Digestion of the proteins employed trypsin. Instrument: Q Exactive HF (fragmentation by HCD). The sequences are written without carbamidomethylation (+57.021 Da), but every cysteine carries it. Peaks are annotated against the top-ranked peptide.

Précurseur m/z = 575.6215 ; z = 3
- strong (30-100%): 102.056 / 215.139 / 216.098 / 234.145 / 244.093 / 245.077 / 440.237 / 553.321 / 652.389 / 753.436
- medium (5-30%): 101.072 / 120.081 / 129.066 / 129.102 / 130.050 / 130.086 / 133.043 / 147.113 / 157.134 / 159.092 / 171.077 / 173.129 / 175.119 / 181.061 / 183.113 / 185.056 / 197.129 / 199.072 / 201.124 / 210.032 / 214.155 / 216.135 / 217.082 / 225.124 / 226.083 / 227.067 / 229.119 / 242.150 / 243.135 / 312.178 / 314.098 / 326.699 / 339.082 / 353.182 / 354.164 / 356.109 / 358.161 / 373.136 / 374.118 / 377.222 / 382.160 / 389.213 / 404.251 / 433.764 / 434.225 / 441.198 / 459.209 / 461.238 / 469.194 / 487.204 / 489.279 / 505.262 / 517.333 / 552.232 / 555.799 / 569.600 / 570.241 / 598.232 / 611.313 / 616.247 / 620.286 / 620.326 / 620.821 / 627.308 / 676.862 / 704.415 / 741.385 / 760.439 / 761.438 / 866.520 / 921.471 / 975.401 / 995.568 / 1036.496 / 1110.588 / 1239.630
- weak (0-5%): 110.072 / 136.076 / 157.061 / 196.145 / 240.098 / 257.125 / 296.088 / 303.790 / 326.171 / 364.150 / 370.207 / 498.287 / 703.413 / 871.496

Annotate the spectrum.
101.072 immonium Q, 102.056 immonium E, 110.072 immonium H, 173.129 TV-CO internal, 175.119 y1, 183.113 TV-H2O internal, 197.129 LT-H2O internal, 201.124 TV internal, 214.155 LQ-CO internal, 215.139 LT internal, 216.098 a2, 217.082 ED-CO internal, 225.124 EL-H2O internal, 226.083 b2-H2O, 227.067 b2-NH3, 242.150 LQ internal, 243.135 EL internal, 244.093 b2, 245.077 ED internal, 312.178 y2, 326.699 y5²⁺, 356.109 b3-NH3, 358.161 LED internal, 373.136 b3, 374.118 EDE internal, 377.222 y6²⁺, 433.764 y7²⁺, 440.237 y3, 459.209 DELT internal, 469.194 b4-NH3, 487.204 ELED internal, 489.279 y8-H2O²⁺, 498.287 y8²⁺, 553.321 y4, 555.799 y9²⁺, 598.232 b5-NH3, 611.313 y10-H2O²⁺, 620.326 y10²⁺, 652.389 y5, 676.862 y11²⁺, 741.385 y12²⁺, 753.436 y6, 866.520 y7, 995.568 y8, 1110.588 y9, 1239.630 y10

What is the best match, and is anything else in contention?
NEELEDELTVLQHR
Reliability: confident
Could also be: none found
Further peaks fit a co-eluting peptide: LDCGWLGISK (2+), giving 147.113 y1, 229.119 b2, 234.145 y2, 404.251 y4, 517.333 y5, 703.413 y6, 760.439 y7